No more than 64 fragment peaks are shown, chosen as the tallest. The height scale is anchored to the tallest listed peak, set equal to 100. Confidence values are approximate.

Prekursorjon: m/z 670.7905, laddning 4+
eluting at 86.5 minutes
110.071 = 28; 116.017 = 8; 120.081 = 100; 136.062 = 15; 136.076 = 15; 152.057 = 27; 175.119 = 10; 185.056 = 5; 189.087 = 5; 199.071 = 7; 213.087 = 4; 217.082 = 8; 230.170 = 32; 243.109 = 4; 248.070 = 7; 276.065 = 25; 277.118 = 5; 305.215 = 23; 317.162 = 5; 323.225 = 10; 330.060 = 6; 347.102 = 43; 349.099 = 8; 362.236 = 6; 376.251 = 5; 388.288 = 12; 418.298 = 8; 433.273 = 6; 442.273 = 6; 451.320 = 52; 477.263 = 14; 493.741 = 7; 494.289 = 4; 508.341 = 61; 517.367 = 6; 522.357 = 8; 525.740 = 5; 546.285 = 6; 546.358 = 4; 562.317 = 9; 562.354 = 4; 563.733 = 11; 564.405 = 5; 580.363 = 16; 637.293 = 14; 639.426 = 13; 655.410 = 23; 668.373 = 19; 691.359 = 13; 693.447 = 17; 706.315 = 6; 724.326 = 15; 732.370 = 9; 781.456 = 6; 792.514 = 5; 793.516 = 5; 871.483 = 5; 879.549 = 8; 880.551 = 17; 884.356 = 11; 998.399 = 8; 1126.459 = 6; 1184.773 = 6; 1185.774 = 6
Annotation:
ion	m/z
y(1) +K(tmtpro)	451.320
y(2) +G	508.341
y(3) +F	655.410
y(5) +SE	871.483
b(1) +(tmtpro)-G	362.236
b(2) +D	477.263
b(3) +C(cam)	637.293
b(4) +S	724.326
b(5) +C(cam)	884.356
b(6) +N	998.399
b(7) +Q	1126.459
b(4)-H2O	706.315
Imm-F	120.081
tag ion	305.215
Leading candidate: (tmtpro)-GDC(cam)SC(cam)NQC(cam)SC(cam)FESEFGK(tmtpro), probability 0.99
Modified residues: a TMTpro tag on the N-terminus, carbamidomethylation on C3, carbamidomethylation on C5, carbamidomethylation on C8, carbamidomethylation on C10 and a TMTpro tag on K17
Chemical formula: C96[13C]14H168N26[15N]4O39S4
Theoretical neutral mass: 2679.1319 Da
Share of listed intensity explained: 40%
Bond coverage: 11 of 16
Protein match: Integrin beta-5 (ITGB5, P18084)
Residues: 526-542
Order not shown by the fragments: C8-E12, S13-E14

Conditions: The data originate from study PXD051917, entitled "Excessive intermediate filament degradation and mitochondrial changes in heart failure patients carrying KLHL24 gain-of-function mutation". The sample was prepared from Homo sapiens. Cardiomyocytes were lysed in SDS, reduced, alkylated, digested with trypsin, labelled with TMTpro, pooled and split into 20 high-pH fractions. FFPE heart tissue was digested label-free. Both were run on nanoLC C18 with Orbitrap Exploris 480 DDA. Proteolysis was carried out with trypsin. The instrument in this experiment was Orbitrap Exploris 480; ions were fragmented by HCD.